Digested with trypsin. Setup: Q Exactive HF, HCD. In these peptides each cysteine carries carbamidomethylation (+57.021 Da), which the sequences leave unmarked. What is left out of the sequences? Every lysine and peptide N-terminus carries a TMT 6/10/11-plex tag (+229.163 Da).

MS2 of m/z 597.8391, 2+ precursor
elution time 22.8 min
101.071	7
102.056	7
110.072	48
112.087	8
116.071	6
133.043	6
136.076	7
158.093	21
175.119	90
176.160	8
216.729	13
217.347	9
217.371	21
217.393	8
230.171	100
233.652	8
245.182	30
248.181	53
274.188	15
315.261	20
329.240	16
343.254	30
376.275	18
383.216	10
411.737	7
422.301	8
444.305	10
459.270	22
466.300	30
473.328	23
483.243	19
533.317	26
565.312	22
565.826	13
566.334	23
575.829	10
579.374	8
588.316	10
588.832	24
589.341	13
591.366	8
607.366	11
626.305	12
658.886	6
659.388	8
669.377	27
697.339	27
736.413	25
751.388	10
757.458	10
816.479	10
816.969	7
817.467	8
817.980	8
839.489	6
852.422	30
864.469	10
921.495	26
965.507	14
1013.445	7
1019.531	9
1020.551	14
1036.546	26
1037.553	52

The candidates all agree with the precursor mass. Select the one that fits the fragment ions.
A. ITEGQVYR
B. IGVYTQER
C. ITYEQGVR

The answer is C, ITYEQGVR. Matched b and y fragment ions: 7 for A, 4 for B and 13 for C.

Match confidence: 0.99
Peaks accounted for: 230.171 whole tag, 175.119 y(1), 852.422 y(7), 343.254 b(1), 921.495 b(6), 736.413 b(4), 588.832 p-H2O++, 459.270 y(4), 158.093 y(1)-NH3, 315.261 a(1), 274.188 y(2), 1020.551 b(7), 607.366 b(3), 588.316 y(5), 751.388 y(6), 864.469 b(5), 444.305 b(2), 112.087 immonium R-NH3, 579.374 a(3), 101.071 immonium Q, 102.056 immonium E, 136.076 immonium Y